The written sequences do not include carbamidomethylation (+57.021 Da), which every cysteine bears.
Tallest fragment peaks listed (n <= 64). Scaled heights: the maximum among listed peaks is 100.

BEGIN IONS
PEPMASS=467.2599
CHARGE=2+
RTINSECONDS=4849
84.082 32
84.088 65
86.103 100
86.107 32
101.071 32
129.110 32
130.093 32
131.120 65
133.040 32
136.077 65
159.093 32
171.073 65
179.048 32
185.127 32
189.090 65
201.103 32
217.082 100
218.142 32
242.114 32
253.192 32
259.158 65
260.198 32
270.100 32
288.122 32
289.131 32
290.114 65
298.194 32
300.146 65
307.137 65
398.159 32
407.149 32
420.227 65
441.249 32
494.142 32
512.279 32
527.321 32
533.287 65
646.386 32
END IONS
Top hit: TDALILCK
Assignment confidence: high
Competing matches: none
Mods: only the fixed ones
Chemical formula: C40H72N10O13S
Intensity explained: 32%
Bond coverage: 4 of 7
Order not shown by the fragments: T1-D2, C7-K8
Fragment annotation:
* 307.14 = y2
* 420.23 = y3
* 646.39 = y5
* 217.08 = b2
* 288.12 = b3
* 289.13 = y2-18
* 290.11 = y2-17
* 270.10 = b3-18
* 189.09 = a2
* 84.08 = imm K-17
* 133.04 = imm C(cam)

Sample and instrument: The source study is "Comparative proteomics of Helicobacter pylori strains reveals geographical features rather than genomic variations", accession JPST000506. Proteins were cut into peptides with trypsin.